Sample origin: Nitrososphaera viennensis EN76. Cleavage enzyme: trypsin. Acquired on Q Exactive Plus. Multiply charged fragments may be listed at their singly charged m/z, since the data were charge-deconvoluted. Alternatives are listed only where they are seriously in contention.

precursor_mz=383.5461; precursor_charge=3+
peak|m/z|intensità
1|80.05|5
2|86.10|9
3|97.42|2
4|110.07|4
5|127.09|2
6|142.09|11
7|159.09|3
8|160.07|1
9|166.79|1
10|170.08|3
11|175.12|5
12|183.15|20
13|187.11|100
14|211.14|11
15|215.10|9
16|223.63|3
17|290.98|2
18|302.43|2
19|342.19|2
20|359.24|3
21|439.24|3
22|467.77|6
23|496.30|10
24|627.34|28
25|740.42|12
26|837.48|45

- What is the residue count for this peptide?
  10 residues.

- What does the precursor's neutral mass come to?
  1147.616 Da [(m/z − 1.00728) × 3].

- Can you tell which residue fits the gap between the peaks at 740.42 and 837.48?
  The two peaks differ by 97.06; this matches proline (P), residue mass 97.05.

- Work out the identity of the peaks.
  y1 = 175.12, y3 = 359.24, y4 = 496.30, y5 = 627.34, y6 = 740.42, y7 = 837.48, y8²⁺ = 467.77, b2 = 215.10, a2 = 187.11, internal PI-CO = 183.15, internal PI = 211.14, internal PIM = 342.19, internal PPIM = 439.24, Imm-L/I = 86.10, Imm-H = 110.07

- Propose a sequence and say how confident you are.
  1) DVPPIMHALR [0.99]